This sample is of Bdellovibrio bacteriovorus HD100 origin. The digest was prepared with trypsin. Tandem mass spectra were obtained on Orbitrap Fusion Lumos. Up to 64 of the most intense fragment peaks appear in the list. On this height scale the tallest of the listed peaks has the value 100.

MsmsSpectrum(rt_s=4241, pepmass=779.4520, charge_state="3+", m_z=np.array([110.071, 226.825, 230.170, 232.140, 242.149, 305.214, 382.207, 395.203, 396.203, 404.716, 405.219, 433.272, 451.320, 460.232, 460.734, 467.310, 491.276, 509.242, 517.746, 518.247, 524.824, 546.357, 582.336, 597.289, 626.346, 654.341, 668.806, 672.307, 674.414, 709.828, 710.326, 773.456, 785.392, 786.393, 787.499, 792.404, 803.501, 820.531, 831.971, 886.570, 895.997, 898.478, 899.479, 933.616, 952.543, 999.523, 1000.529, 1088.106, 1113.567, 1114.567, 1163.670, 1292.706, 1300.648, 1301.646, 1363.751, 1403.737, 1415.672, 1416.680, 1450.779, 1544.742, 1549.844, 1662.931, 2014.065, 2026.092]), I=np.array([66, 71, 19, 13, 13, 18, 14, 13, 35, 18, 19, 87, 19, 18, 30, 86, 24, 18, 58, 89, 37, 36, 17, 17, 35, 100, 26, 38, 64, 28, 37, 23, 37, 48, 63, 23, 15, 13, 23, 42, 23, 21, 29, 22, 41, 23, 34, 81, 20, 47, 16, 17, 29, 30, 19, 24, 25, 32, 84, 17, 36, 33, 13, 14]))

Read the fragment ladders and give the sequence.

The neutral mass is 2335.334 Da for the 3+ precursor at m/z 779.4520.

y series, read from the C-terminus, beginning at water plus a proton (19.018):
y ion 820.531: +801.513 = a gap, not read here
y ion 933.616: +113.085 = L/I
y ion 1163.670: +230.054 = a gap consistent with D + D
y ion 1292.706: +129.036 = E
y ion 1363.751: +71.045 = A
y ion 1450.779: +87.028 = S
y ion 1549.844: +99.065 = V
y ion 1662.931: +113.087 = L/I
Beyond the last y ion, up to the whole peptide (MH+): 673.41 = a gap, not read here

We read the b series from the N-terminus, starting from a proton (1.007):
b1 433.272: +432.265 = Q with the terminal +304.21
b2 546.357: +113.085 = L/I
b3 674.414: +128.057 = Q
b4 787.499: +113.085 = L/I
b5 886.570: +99.071 = V
b ion 1403.737: +517.167 = a gap, not read here

The steps fix [TMTpro]-QLQLVSAE[gap 230.054]L[gap 801.513], where a mass stands for residues that they leave open. L is written for L/I.

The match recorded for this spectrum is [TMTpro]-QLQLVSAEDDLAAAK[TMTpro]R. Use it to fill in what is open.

DD weighs 230.054, for the gap of 230.054.
AAAK[TMTpro]R weighs 801.515, for the gap of 801.513.
Peptide mass: 2335.336 Da (calculated).

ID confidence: 0.99
Annotated peaks:
305.214: cleaved tag
433.272: b1
467.310: y6^2
524.824: y7^2
546.357: b2
582.336: y8^2
674.414: b3
773.456: precursor-H2O^3
787.499: b4
803.501: y5-NH3
820.531: y5
831.971: y13^2
886.570: b5
895.997: y14^2
933.616: y6
952.543: y15^2
1163.670: y8
1292.706: y9
1363.751: y10
1403.737: b10
1450.779: y11
1549.844: y12
1662.931: y13
Likely co-fragmented peptide: [TMTpro]-EGYHQDWNTLIYNYGR, 3+, precursor 778.38. Ions: y2 232.140, y3 395.203, b2 491.276, y4 509.242, b3 654.341, y5 672.307, y6 785.392, y7 898.478, y8 999.523, y9 1113.567